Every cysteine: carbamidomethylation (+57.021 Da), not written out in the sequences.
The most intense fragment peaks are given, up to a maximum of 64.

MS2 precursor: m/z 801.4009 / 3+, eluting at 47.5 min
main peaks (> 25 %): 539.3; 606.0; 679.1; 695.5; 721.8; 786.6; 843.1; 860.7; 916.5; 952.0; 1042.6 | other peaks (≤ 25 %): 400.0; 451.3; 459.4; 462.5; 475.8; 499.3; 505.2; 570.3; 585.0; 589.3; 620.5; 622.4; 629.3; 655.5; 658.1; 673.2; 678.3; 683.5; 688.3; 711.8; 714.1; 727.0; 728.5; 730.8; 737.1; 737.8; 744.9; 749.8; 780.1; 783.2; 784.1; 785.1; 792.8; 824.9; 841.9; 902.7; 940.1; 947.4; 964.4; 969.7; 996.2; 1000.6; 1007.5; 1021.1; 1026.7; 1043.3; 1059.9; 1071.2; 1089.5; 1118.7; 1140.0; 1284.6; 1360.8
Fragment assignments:
- b18^2, 952.0
- b16^2, 860.7
- y14^2, 728.5
- b15^2, 824.9
- b8, 947.4
- y6, 683.5
- y15^2, 785.1
- y4, 499.3
- y5, 570.3
- y12^2, 620.5
- y16^2, 841.9
Best match: EFAEENNLDTVSDLAALAPNLR, 90%
Modifications: none | Bond coverage: 8 of 21 | Protein match: Osmoprotectant transport system substrate-binding protein (C8U37_106127, A0A2T5IMF5) | Taxon: Trichococcus patagoniensis | Residues whose order the peaks leave open: E1-N6, D9-T10, V11-A15, P19-R22

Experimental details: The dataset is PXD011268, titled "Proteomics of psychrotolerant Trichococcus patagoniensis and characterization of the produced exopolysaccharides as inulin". The biological source of the sample is Trichococcus patagoniensis. The sample: strain: DSM 18806T; material: cells; treatment: growth at 30 °C; extract: French press lysate, in-gel tryptic digest; fraction: gel slice c. The enzyme used for digestion was trypsin. Tandem mass spectra were obtained on LTQ Orbitrap by means of CID fragmentation. Fragment m/z values are accurate only to about 0.5.